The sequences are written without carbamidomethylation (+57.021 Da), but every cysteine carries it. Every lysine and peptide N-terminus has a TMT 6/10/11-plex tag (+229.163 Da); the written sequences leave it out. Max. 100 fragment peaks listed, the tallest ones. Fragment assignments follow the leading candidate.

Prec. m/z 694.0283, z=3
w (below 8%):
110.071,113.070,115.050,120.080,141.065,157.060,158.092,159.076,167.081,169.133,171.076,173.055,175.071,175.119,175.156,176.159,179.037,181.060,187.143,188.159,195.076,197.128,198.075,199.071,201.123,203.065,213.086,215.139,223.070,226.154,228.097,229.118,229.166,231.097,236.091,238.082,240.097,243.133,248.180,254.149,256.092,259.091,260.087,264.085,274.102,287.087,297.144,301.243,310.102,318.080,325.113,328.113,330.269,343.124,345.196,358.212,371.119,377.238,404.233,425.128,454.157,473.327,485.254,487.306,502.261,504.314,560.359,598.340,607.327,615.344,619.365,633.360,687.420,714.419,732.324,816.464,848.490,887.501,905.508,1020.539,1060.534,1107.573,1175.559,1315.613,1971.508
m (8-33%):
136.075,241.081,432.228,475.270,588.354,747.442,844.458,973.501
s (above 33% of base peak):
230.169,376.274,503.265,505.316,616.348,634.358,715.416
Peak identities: internal SA-H2O = 141.07 | internal SA = 159.08 | internal N(deam)G = 173.06 | internal SN(deam)-CO = 175.07 | internal TL-CO = 187.14 | internal TL-H2O = 197.13 | internal VE-CO = 201.12 | internal SN(deam) = 203.07 | internal TL = 215.14 | internal VE = 229.12 | intact tag = 230.17 | internal EE-CO = 231.10 | internal EE-H2O = 241.08 | internal LE = 243.13 | internal N(deam)GT-H2O = 256.09 | internal EE = 259.09 | internal SN(deam)G = 260.09 | internal N(deam)GT = 274.10 | b1 = 345.20 | y1 = 376.27 | a2 = 404.23 | b2 = 432.23 | a3 = 475.27 | b3-H2O = 485.25 | y2-H2O = 487.31 | y7-NH3 2+ = 502.26 | b3 = 503.27 | y2 = 505.32 | a4 = 588.35 | b4-H2O = 598.34 | b4 = 616.35 | y3 = 634.36 | a5 = 687.42 | b5 = 715.42 | y4 = 747.44 | a6 = 816.46 | b6 = 844.46 | y5 = 848.49 | y6-H2O = 887.50 | y6 = 905.51 | b7 = 973.50 | y7 = 1020.54 | b8 = 1060.53 | y8 = 1107.57 | b9 = 1175.56 | b11-H2O = 1315.61
Top candidate: DSALVEESN(deam)GTLEEK
Chance of being right: 99%
PTMs: deamidation on N9
Share of listed intensity explained: 80%
Source protein: tRNA (adenine(58)-N(1))-methyltransferase non-catalytic subunit TRM6 (TRMT6, Q9UJA5)
Residues the ladder does not order: none

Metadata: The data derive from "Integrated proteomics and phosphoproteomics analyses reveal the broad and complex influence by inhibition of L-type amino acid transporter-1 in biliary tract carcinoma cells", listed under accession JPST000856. Species sampled: Homo sapiens. Sample conditions: strain: KKU-100; material: biliary tract cancer cells; extract: whole proteome. enzyme=trypsin. Acquired on Q Exactive.